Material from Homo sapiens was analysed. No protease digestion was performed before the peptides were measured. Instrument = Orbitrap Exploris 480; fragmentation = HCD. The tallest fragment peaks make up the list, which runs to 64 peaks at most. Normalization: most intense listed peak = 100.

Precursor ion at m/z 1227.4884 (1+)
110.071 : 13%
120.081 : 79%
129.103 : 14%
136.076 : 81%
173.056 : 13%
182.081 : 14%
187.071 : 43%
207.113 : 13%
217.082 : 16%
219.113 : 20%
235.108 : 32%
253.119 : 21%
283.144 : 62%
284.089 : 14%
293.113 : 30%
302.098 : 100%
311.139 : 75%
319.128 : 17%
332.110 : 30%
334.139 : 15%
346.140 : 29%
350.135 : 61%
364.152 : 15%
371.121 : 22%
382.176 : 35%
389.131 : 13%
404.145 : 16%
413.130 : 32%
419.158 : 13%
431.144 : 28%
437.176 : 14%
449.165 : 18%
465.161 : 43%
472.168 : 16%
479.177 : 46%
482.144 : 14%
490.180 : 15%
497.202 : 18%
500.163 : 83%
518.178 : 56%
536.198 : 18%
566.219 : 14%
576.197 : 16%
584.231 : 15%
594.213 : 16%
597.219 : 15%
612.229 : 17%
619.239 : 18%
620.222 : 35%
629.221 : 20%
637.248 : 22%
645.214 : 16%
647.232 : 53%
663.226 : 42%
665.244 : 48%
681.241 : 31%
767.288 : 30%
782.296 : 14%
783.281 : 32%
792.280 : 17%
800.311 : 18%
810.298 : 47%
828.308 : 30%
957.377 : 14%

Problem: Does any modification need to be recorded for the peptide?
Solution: Negative.

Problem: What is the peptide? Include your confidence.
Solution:
  FSEDGEYFAY (99%)

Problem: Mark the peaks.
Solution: 120.081 imm(F), 136.076 imm(Y), 182.081 y1, 207.113 a2, 235.108 b2, 253.119 y2, 284.089 int(EDG-H2O), 302.098 int(EDG), 332.110 int(SED), 350.135 int(GEY), 364.152 b3, 382.176 y3-H2O, 389.131 int(SEDG), 431.144 int(EDGE), 465.161 int(DGEY), 479.177 b4, 497.202 int(GEYF), 536.198 b5, 637.248 a6, 647.232 b6-H2O, 665.244 b6, 800.311 a7, 810.298 b7-H2O, 828.308 b7, 957.377 b8-H2O

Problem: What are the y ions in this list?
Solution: y1 and y2.